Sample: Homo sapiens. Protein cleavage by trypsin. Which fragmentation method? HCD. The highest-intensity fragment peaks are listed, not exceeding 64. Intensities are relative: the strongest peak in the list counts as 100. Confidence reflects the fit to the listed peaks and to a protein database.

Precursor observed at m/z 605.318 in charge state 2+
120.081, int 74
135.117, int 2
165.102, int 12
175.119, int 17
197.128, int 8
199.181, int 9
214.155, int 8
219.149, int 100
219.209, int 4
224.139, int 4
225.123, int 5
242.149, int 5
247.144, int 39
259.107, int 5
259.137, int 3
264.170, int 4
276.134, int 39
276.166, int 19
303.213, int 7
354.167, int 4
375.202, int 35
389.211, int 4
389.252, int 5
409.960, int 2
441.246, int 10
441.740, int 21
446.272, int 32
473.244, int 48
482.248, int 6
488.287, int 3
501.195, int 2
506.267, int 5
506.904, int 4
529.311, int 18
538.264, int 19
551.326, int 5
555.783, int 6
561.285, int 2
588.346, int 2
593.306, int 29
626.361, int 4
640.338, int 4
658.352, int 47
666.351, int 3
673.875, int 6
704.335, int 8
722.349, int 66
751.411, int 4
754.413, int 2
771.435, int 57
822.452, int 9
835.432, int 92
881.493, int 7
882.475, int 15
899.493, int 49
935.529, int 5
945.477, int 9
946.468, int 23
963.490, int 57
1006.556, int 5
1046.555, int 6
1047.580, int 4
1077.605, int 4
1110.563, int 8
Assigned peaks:
mz,ion
175.119,y1 +R
276.166,y2 +T
389.252,y3 +L
446.272,y4 +G
593.306,y5 +M[Oxidation]
722.349,y6 +E
835.432,y7 +L
963.490,y8 +Q
482.248,y8 2+
1110.563,y9 +F
555.783,y9 2+
247.144,b2 +VF
375.202,b3 +Q
488.287,b4 +L
259.137,y2-NH3
529.311,y5-CH4SO
658.352,y6-CH4SO
704.335,y6-H2O
771.435,y7-CH4SO
899.493,y8-CH4SO
945.477,y8-H2O
946.468,y8-NH3
473.244,y8-H2O 2+
1046.555,y9-CH4SO
219.149,a2
214.155,internal QL-CO
242.149,internal QL
276.134,internal FQ
120.081,Imm-F
Peptide matches: {"VFQLEM[Oxidation]GLTR": "99%"}
PTMs: oxidation on M6; Intensity explained: 81%; Backbone bonds with an ion: 9 of 9; Source protein: Chondroitin sulfate N-acetylgalactosaminyltransferase 2 (CSGALNACT2, Q8N6G5); Residues: 156-165; Residues the ladder does not order: none